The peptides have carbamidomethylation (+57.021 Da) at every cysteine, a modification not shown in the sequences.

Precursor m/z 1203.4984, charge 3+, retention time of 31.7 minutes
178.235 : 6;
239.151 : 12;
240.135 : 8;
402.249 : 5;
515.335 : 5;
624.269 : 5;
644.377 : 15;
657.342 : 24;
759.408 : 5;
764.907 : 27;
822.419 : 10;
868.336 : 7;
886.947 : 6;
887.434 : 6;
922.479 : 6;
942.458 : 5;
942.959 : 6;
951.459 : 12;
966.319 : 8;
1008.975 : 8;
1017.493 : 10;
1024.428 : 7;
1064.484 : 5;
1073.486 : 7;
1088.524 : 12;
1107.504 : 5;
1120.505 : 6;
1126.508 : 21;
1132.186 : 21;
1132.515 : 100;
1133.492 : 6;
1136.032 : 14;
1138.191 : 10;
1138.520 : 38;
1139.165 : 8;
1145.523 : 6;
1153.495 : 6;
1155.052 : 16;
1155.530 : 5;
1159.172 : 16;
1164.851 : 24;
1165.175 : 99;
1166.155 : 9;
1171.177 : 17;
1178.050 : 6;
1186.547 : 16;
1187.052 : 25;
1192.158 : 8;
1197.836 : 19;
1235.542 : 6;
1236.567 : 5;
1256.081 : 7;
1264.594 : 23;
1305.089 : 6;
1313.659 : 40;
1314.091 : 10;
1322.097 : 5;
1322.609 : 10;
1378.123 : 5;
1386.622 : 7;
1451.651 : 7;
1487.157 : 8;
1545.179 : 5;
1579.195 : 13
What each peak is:
mz,ion
239.151,b2-H2O
240.135,b2-NH3
402.249,y3
515.335,y4
644.377,y5
657.342,y11^2
759.408,y6
764.907,y13^2
822.419,y14^2
886.947,y15^2
942.458,y16-H2O^2
942.959,y16-NH3^2
951.459,y16^2
966.319,b8-NH3
1008.975,y17^2
1017.493,y8
1064.484,y18-NH3^2
1088.524,y9
1107.504,y19-H3PO4^2
1136.032,y20-H3PO4^2
1186.547,y21-H3PO4^2
1187.052,y21-H3PO4^2 isotope
1197.836,prec-NH3^3
1235.542,y21^2
1264.594,y23-H3PO4^2
1305.089,y23-NH3^2
1313.659,y11
1322.097,y24-H3PO4^2
1322.609,y24-H3PO4^2 isotope
1386.622,y25-H3PO4^2
What it could be: {"QKS(ph)DAEEDGVTGS(ph)QDEEDSKPKAEEDEILNR": 0.85}
Calculated monoisotopic mass: 3607.4724 Da
Intensity explained: 40%
Bonds covered: 13 of 30
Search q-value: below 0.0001
Precursor neutral mass: 3607.473 Da
Order not shown by the fragments: Q1-V10, T11-Q14, S19-K20, P21-K22, L29-R31

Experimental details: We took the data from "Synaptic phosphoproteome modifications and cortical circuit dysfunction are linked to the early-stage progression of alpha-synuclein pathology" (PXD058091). The sample originates from Mus musculus. Conditions of this sample: strain: C57; material: sensorimotor cortex homogenate; treatment: alpha-synuclein preformed fibrils; time: 3 months post-injection; extract: phosphopeptide enrichment (PolyMAC). Cleavage enzyme: trypsin. MS instrument: Orbitrap Fusion Lumos | fragmentation: HCD.